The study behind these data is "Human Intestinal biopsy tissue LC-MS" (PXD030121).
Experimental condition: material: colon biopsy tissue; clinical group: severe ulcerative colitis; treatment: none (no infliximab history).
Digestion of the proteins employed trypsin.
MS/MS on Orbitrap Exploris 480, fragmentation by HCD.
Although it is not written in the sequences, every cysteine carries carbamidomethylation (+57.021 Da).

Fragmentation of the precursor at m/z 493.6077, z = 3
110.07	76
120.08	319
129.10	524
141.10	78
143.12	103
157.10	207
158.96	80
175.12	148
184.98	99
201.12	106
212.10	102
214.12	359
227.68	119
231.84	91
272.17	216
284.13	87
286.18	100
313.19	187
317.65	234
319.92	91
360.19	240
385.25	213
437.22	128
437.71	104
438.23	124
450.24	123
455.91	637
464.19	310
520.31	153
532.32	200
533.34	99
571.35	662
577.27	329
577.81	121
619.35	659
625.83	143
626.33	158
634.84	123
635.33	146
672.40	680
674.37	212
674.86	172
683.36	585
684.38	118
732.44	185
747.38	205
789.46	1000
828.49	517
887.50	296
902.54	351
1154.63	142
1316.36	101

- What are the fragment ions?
  175.12 (y1); 272.17 (y2); 385.25 (y3); 532.32 (y4); 619.35 (y5); 732.44 (y6); 789.46 (y7); 902.54 (y8); 520.31 (y9++); 1154.63 (y10); 577.81 (y10++); 634.84 (y11++); 683.36 (y12++); 455.91 (y12+++); 577.27 (b5); 747.38 (b7); 625.83 (y11-H2O++); 626.33 (y11-NH3++); 674.86 (y12-NH3++); 201.12 (int IS); 212.10 (int PN); 464.19 (int PNN(+0.98)H); 110.07 (immonium H); 120.08 (immonium F); 635.33 (y11++ isotope)

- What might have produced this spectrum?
  LPNN(+0.98)HIGISFIPR (confidence 0.90); else LPN(+0.98)NHIGISFIPR (confidence 0.05)